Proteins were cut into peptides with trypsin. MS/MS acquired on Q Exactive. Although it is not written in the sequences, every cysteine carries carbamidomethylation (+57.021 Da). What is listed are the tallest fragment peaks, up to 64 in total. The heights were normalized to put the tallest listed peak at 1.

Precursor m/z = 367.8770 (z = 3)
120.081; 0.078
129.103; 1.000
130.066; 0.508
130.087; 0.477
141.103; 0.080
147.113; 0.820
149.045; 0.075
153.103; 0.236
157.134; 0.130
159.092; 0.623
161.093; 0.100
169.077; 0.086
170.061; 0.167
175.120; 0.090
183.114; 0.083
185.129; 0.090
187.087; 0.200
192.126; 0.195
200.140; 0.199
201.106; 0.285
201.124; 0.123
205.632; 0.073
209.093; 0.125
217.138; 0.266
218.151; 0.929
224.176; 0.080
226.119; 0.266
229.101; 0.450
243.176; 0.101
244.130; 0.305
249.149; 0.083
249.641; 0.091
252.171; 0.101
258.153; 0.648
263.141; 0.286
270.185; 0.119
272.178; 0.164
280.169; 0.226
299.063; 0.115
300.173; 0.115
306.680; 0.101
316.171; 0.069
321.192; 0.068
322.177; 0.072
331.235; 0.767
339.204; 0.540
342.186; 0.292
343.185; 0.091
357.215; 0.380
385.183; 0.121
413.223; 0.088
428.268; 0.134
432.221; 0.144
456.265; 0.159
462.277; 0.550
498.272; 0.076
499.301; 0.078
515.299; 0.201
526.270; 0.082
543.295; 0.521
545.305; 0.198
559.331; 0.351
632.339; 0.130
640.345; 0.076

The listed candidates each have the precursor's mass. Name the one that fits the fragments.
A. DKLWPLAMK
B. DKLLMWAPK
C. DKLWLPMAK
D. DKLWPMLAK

D. The b and y ions that match come to 8 for A, 3 for B, 7 for C and 10 for D.

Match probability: 99%
Peak identities:
* 147.113 = y1
* 218.151 = y2
* 331.235 = y3
* 462.277 = y4
* 559.331 = y5
* 280.169 = y5++
* 244.130 = b2
* 357.215 = b3
* 543.295 = b4
* 640.345 = b5
* 129.103 = y1-H2O
* 130.087 = y1-NH3
* 200.140 = y2-H2O
* 201.124 = y2-NH3
* 226.119 = b2-H2O
* 339.204 = b3-H2O
* 526.270 = b4-NH3
* 515.299 = a4
* 157.134 = int LA-CO
* 185.129 = int LA
* 201.106 = int PM-CO
* 229.101 = int PM
* 272.178 = int LW-CO
* 300.173 = int LW
* 316.171 = int MLA
* 342.186 = int PML
* 413.223 = int PMLA
* 428.268 = int KLW
* 159.092 = imm W